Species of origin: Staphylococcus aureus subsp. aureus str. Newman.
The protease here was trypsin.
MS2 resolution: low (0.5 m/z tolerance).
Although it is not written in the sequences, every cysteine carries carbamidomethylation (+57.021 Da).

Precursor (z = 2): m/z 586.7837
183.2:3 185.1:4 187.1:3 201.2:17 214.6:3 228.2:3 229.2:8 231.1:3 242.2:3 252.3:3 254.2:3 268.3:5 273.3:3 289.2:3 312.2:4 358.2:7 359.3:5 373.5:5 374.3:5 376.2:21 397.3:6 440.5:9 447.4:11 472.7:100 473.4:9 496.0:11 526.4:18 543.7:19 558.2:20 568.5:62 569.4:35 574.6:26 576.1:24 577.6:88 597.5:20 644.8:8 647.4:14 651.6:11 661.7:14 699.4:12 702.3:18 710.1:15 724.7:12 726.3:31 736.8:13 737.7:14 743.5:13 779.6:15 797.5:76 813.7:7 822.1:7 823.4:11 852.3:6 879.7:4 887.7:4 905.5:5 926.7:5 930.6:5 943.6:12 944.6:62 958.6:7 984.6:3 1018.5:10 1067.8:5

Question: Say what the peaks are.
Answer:
y8^2+	472.7
precursor-18^2+	577.6
y7	797.5
y8	944.6
y6	726.3
b3	376.2
y5	597.5
b5-18	558.2
y4	526.4
a2	201.2
b6	647.4
b4	447.4
b9	1018.5
b2	229.2
b3-18	358.2
y3	397.3
y2	268.3
b8	905.5

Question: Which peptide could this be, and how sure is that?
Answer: {"DIM[Oxidation]AEAEELK[Label:13C(6)15N(2)]": "almost certain, 99%"}

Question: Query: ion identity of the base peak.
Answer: Peak m/z 472.7 -> y8^2+: the last 8 residues (MAEAEELK), charge 2+.

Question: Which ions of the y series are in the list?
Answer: y2, y3, y4, y5, y6, y7 and y8.

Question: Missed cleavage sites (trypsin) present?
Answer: No missed cleavages.

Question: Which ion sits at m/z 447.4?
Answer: m/z 447.4, ion b4, the first 4 residues (DIMA), charge 1+.